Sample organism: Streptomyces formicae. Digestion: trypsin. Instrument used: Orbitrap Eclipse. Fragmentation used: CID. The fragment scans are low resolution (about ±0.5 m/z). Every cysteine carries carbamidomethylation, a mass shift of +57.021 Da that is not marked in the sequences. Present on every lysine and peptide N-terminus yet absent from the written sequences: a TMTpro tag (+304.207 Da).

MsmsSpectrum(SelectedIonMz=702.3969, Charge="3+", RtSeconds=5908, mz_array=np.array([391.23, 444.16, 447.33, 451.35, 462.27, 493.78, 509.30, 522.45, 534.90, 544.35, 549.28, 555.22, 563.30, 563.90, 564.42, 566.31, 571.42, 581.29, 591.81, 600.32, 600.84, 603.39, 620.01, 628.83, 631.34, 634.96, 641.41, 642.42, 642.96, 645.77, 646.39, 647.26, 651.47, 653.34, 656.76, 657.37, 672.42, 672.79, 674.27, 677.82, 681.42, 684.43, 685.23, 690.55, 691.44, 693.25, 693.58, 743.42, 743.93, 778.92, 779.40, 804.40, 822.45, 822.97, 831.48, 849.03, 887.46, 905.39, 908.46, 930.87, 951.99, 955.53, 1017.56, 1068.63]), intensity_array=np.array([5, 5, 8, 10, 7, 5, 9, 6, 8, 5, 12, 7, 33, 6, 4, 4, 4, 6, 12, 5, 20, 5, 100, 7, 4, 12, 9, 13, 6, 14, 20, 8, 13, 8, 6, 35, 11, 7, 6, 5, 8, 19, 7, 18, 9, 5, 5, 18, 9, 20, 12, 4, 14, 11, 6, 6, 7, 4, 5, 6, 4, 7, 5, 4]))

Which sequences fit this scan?
SVADPLVTLTLAASATDR - 99%

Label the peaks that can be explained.
620.01 -> y(6), 657.37 -> y(13)-H2O^2, 778.92 -> b(13)^2, 600.84 -> b(9)^2 or y(12)-H2O^2, 743.42 -> b(12)^2, 822.45 -> b(14)^2, 651.47 -> b(10)^2, 642.42 -> b(10)-H2O^2, 591.81 -> b(9)-H2O^2, 549.28 -> y(5), 462.27 -> y(4), 391.23 -> y(3), 804.40 -> y(8), 905.39 -> y(9)

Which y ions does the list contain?
y3, y4, y5, y6, y8 and y9.

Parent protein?
Hydride transferase 1 (KY5_1235, A0A291Q409), residues 66 to 83.

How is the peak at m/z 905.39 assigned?
m/z 905.39 is labelled y(9), which refers to the last 9 residues (TLAASATDR), charge 1+.